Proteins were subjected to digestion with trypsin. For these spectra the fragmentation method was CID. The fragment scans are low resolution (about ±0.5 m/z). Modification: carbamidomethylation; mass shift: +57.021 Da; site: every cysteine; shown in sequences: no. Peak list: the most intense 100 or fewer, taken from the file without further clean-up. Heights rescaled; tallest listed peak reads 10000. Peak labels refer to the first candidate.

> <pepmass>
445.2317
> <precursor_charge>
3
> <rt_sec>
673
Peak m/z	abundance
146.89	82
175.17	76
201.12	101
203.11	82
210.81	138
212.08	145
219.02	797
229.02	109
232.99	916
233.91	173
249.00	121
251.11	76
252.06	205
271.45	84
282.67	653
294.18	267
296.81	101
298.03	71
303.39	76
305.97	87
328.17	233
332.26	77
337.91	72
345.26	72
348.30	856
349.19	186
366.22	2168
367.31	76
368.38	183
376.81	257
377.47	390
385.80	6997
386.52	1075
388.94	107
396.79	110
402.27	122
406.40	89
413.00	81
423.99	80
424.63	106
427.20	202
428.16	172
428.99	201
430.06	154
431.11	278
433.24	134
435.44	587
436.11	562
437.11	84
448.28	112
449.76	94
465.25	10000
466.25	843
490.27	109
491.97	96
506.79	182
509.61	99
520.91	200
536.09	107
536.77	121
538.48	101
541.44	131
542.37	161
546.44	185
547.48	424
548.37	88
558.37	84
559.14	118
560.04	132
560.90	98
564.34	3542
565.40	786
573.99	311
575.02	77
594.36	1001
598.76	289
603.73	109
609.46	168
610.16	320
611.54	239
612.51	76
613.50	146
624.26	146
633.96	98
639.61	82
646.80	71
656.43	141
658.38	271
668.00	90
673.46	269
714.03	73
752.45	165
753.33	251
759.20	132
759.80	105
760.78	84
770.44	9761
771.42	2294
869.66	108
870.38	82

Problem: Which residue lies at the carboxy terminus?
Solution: Lysine, K.

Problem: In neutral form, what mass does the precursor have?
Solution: The calculation (m/z − 1.00728) × 3 returns 1332.673 Da.

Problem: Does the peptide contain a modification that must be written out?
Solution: No modification to report.

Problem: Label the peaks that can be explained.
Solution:
- 232.99: b4^2
- 252.06: b2
- 282.67: b5^2
- 294.18: y2
- 366.22: b3
- 367.31: b3 13C
- 385.80: y6^2
- 435.44: y7^2
- 465.25: b4
- 466.25: b4 13C
- 564.34: b5
- 565.40: b5 13C
- 594.36: b10^2
- 598.76: y10^2
- 673.46: y5
- 770.44: y6
- 771.42: y6 13C

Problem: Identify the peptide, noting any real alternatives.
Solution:
#1 HNNVVPNQHFK (confidence 99%)

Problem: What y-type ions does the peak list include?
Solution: y2, y5, y6, y7 and y10.